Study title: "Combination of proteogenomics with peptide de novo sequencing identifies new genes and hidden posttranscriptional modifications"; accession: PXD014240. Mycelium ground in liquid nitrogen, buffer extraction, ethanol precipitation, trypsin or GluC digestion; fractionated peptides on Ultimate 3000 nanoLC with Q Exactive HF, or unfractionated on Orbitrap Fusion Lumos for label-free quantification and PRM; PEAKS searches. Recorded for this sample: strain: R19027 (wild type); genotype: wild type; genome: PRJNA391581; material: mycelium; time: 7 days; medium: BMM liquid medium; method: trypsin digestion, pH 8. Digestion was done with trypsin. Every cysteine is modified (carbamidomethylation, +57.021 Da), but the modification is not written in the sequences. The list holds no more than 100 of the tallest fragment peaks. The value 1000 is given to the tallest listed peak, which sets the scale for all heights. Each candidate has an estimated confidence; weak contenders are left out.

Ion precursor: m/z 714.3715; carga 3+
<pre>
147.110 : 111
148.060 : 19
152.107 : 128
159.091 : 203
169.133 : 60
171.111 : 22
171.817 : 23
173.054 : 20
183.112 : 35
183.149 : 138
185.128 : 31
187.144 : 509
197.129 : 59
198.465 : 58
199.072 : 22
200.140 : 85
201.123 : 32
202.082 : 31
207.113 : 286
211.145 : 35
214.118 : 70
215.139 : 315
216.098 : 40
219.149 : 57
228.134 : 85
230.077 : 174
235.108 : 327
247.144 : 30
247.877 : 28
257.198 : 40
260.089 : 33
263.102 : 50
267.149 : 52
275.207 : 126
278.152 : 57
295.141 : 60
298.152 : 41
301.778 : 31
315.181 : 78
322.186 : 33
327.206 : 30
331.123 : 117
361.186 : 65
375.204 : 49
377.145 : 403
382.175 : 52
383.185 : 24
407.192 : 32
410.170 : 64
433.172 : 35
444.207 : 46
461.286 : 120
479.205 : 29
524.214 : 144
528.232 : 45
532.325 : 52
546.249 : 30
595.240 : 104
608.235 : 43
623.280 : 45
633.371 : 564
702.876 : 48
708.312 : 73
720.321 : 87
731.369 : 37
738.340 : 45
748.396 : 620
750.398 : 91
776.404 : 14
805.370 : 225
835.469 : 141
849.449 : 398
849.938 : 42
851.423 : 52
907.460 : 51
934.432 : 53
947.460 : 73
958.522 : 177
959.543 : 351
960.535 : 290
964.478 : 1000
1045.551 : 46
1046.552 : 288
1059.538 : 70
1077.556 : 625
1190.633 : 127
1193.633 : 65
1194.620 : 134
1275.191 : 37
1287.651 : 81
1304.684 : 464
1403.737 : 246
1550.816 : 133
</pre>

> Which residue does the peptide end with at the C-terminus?
The residue is lysine (K).

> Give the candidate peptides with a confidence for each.
LTNDFFVNLLDTN(+0.98)TAWKK (prob. 99%)

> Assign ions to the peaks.
964.478 = y8; 1077.556 = y9; 748.396 = y6; 633.371 = y5; 187.144 = a2; 1304.684 = y11; 377.145 = int NDF; 849.449 = y7; 235.108 = int DF-CO; 215.139 = b2; 1403.737 = y12; 159.091 = imm(W); 230.077 = int ND; 524.214 = int NDFF; 1550.816 = y13; 1190.633 = y10; 275.207 = y2; 461.286 = y3; 331.123 = int TND; 147.110 = y1; 720.321 = b6-H2O; 228.134 = int NL; 200.140 = int NL-CO; 1287.651 = y11-NH3; 315.181 = int WK; 947.460 = y8-NH3; 1059.538 = y9-H2O; 214.118 = int VN; 361.186 = int FVN; 410.170 = int DFF; 295.141 = int FF; 197.129 = b2-H2O; 219.149 = int FV-CO; 934.432 = b8-NH3; 267.149 = int FF-CO; 532.325 = y4; 263.102 = int DF; 444.207 = b4; 738.340 = b6; 257.198 = y2-H2O; 216.098 = int TN; 731.369 = y6-NH3; 202.082 = int ND-CO; 247.144 = int FV